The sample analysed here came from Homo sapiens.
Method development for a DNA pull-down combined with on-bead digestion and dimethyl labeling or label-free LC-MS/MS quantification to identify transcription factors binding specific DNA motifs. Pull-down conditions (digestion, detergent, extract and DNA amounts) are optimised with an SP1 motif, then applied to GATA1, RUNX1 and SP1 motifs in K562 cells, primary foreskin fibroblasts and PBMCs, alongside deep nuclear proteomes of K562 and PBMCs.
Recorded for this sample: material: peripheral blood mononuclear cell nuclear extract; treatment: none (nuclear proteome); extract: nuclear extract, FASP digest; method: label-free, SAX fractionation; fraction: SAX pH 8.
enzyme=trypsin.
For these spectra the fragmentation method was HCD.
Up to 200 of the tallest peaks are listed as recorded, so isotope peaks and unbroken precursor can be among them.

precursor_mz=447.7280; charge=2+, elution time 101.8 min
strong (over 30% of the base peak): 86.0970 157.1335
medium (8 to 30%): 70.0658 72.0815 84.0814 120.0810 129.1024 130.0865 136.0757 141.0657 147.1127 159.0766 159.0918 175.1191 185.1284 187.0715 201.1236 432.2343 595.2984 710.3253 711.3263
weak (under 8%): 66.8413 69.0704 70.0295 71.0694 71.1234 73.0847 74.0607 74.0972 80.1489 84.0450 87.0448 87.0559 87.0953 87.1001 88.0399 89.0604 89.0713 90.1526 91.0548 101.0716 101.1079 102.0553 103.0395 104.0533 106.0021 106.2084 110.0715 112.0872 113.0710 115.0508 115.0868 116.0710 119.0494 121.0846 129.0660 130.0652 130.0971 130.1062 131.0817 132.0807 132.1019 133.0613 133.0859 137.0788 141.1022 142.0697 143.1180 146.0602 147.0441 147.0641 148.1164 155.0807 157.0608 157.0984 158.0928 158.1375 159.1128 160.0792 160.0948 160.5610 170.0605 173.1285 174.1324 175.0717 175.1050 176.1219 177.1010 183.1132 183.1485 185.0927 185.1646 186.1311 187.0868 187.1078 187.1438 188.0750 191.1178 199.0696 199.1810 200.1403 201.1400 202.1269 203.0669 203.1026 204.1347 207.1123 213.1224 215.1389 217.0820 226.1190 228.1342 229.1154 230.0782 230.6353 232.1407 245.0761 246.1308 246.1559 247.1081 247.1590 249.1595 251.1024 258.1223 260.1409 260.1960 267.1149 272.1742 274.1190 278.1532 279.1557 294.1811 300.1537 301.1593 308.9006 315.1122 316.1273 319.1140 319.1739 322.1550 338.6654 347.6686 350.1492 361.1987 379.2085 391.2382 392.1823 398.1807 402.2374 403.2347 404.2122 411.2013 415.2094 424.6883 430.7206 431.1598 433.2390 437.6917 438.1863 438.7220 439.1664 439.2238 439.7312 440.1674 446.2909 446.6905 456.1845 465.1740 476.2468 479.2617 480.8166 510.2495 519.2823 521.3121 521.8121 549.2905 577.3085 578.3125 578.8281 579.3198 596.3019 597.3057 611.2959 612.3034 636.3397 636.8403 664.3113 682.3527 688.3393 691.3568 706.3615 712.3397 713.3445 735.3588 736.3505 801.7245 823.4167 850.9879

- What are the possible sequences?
  ALDYWAR
Chance of being right: 99%

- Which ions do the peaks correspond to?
    86.0970 imm. L/I
  157.1335 a(2)
  710.3253 y(5)
  185.1284 b(2)
  136.0757 imm. Y
  595.2984 y(4)
  175.1191 y(1)
  159.0918 imm. W
  432.2343 y(3)
  711.3263 y(5) M+1
  158.1375 a(2) M+1
  300.1537 b(3)
  596.3019 y(4) M+1
  246.1559 y(2)
  88.0399 imm. D
  433.2390 y(3) M+1
  186.1311 b(2) M+1
  438.7220 precursor-H2O²⁺
  158.0928 y(1)-NH3
  415.2094 y(3)-NH3
  823.4167 y(6)
  597.3057 y(4) M+2
  258.1223 internal WA
  350.1492 internal YW
  301.1593 b(3) M+1
  112.0872 imm. R-NH3
  439.2238 precursor-H2O²⁺ M+1
  160.0948 imm. W M+1
  322.1550 internal YW-CO
  247.1590 y(2) M+1
  176.1219 y(1) M+1
  137.0788 imm. Y M+1
  392.1823 internal LDY
  465.1740 internal DYW